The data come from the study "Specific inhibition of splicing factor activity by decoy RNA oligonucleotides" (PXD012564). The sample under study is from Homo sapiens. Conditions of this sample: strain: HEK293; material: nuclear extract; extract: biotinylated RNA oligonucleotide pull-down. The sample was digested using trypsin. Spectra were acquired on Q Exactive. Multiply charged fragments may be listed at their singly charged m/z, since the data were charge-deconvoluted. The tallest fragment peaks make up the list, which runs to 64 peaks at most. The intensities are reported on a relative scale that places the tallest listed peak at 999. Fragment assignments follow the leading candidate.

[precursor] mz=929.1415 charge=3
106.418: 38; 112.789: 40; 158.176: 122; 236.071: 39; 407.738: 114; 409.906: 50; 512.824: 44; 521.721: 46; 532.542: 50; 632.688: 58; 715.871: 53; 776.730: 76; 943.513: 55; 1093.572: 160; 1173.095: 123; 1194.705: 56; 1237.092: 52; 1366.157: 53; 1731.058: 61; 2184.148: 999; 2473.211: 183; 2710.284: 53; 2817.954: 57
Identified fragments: y16++ = 943.513, y19+ +PNS = 2184.148, y21+ +EC[Carbamidomethyl] = 2473.211
Proposed sequence: ALQEC[Carbamidomethyl]PNSGILWSEAIFLEARPQR (prob. 0.60)